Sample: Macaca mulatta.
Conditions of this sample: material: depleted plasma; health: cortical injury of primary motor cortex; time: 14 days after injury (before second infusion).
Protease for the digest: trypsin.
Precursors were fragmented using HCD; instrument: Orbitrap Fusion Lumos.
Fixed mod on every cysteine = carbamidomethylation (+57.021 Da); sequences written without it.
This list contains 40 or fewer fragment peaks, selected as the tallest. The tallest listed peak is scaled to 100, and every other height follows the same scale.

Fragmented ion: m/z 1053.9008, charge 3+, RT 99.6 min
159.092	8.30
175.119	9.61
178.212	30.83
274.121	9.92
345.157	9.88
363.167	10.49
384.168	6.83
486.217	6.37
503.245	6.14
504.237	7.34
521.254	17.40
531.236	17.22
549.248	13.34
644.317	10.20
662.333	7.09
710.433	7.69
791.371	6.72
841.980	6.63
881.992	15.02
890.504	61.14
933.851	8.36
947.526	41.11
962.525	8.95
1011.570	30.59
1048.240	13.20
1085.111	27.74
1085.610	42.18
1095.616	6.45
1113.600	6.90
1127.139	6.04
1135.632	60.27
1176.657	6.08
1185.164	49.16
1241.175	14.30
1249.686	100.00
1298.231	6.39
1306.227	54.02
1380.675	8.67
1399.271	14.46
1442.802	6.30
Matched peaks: 175.119 [y1 +R]; 710.433 [y6]; 841.980 [y15++]; 890.504 [y16++ +P]; 947.526 [y17++ +N]; 1011.570 [y18++ +K]; 1085.111 [y19++ +F]; 1135.632 [y20++ +T]; 1185.164 [y21++ +V]; 1249.686 [y22++ +E]; 1306.227 [y23++ +I]; 1399.271 [y24++ +W]; 1442.802 [y25++ +S]; 363.167 [b4]; 549.248 [b5 +W]; 662.333 [b6 +I]; 791.371 [b7 +E]; 881.992 [y16-NH3++]; 1176.657 [y21-NH3++]; 1241.175 [y22-NH3++]; 345.157 [b4-H2O]; 531.236 [b5-H2O]; 644.317 [b6-H2O]; 521.254 [a5]; 1048.240 [precursor-NH3+++]; 274.121 [int SW]; 159.092 [W immonium]; 1085.610 [y19++ isotope]
What it could be:
  AGFSWIEVTFKNPPVRVHASPEHVVVTR 90%
Elemental formula: C146H223N41O38; Backbone bonds with an ion: 13 of 27